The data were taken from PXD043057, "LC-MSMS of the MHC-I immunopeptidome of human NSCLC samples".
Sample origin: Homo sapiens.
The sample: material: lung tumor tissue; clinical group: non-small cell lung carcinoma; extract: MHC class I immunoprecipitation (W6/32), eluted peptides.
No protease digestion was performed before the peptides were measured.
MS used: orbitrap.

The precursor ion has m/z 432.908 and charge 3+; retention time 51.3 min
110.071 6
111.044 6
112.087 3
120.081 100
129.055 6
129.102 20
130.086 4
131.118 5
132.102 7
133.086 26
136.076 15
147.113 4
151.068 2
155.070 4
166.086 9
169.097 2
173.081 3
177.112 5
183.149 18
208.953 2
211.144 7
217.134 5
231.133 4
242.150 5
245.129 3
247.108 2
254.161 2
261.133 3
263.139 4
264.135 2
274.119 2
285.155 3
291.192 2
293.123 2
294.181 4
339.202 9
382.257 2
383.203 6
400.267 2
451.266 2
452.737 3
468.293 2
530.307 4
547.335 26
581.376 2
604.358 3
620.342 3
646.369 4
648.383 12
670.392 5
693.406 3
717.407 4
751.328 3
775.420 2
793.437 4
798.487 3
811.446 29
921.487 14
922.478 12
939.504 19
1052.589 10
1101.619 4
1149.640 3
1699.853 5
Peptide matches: {"FPLQYTPRKF": "firm"}
Formula: C64H93N15O14
Monoisotopic mass: 1295.7026 Da
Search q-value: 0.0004
Protein match: Splicing factor 3B subunit 3 (SF3B3, Q15393)
Position in protein: 779-788
Taxon: Homo sapiens
Neutral mass: 1295.702 Da
Stretches of unproven order: P7-R8
Fragment assignments: imm R-NH3 (112.087) | imm F (120.081) | imm Y (136.076) | y1 (166.086) | internal-PL-CO (183.149) | internal-PL (211.144) | a2 (217.134) | internal-LQ (242.150) | b2 (245.129) | internal-PR (254.161) | y2 (294.181) | internal-PLQ (339.202) | internal-PRK (382.257) | y4-NH3 (530.307) | y4 (547.335) | y5 (648.383) | y6-H2O (793.437) | y6 (811.446) | y7-H2O (921.487) | y7-NH3 (922.478) | y7 (939.504) | y8 (1052.589) | y9 (1149.640)